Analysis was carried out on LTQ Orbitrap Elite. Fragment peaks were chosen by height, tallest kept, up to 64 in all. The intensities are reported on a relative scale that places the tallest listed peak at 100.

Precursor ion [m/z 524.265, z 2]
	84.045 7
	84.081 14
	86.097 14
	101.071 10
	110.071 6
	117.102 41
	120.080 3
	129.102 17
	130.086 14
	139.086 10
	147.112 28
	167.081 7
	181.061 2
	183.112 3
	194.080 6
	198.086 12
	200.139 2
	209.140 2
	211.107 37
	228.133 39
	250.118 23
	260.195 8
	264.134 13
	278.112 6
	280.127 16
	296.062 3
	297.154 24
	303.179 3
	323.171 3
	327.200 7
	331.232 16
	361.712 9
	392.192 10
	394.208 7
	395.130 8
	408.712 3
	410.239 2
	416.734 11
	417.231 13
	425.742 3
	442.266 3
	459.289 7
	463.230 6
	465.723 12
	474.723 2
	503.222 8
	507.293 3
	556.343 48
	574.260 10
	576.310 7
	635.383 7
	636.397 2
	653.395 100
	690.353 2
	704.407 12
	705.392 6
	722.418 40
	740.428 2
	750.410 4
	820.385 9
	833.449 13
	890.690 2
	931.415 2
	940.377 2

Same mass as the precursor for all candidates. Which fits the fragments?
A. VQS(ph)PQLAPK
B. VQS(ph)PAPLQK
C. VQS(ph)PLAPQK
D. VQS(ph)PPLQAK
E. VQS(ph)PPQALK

Answer E: VQS(ph)PPQALK. Ion matches (b and y): 8 for A, 8 for B, 8 for C, 9 for D and 11 for E.

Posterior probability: 99%
Assigned peaks:
m/z 84.045: imm Q-NH3
m/z 84.081: imm K-NH3
m/z 86.097: imm L/I
m/z 101.071: imm Q
m/z 129.102: y1-H2O
m/z 130.086: y1-NH3
m/z 147.112: y1
m/z 200.139: a2
m/z 211.107: b2-NH3
m/z 228.133: b2
m/z 260.195: y2
m/z 296.062: internal QS(ph)
m/z 297.154: b3-H3PO4
m/z 323.171: internal PPQ
m/z 327.200: y6²⁺
m/z 331.232: y3
m/z 361.712: y7-H3PO4²⁺
m/z 394.208: b4-H3PO4
m/z 395.130: b3
m/z 410.239: internal PQAL
m/z 425.742: y8-H3PO4²⁺
m/z 442.266: y4-NH3
m/z 459.289: y4
m/z 465.723: y8-H2O²⁺
m/z 474.723: y8²⁺
m/z 507.293: internal PPQAL
m/z 556.343: y5
m/z 653.395: y6
m/z 690.353: b7-H3PO4
m/z 722.418: y7-H3PO4
m/z 820.385: y7
m/z 931.415: y8-NH3